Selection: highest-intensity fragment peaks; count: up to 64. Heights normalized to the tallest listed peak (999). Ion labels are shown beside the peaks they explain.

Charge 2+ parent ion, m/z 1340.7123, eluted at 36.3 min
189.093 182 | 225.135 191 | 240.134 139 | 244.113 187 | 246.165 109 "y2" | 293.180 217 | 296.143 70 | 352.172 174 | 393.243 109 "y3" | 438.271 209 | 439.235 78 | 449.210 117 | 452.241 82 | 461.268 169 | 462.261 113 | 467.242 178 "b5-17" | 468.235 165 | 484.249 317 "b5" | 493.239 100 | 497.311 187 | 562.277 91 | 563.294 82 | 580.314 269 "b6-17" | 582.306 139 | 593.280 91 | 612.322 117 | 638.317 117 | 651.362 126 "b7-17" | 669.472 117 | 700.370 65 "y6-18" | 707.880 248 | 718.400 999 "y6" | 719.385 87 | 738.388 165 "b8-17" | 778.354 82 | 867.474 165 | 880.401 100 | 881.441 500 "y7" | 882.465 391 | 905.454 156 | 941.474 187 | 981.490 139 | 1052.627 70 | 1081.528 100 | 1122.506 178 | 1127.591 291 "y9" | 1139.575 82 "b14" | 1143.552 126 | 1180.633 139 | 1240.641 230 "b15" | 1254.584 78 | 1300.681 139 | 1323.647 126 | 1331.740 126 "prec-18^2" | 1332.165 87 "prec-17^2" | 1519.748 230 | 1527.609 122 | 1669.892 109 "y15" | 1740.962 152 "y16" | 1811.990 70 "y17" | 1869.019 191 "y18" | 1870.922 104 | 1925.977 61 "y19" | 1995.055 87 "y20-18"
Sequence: QLAGNLASGGAAGATSLLFVYPLDFAR
Match probability: 0.90
Elemental formula: C122H190N32O36
Error: +3.0 ppm
Intensity explained: 41%
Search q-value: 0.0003
Protein's organism: Apis mellifera
Precursor neutral mass: 2679.410 Da
Residues whose order the peaks leave open: Q1-N5, L6-S8, G13-A14, S16-L18, F19-V20, P22-D24, A26-R27

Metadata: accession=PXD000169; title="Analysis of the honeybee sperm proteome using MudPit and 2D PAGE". The sample was sourced from Apis mellifera. Sample conditions: material: sperm; time: adult male, 2-3 weeks after emergence; method: MudPIT, strong cation exchange then C18, Agilent QTOF. Protein digestion was performed with trypsin.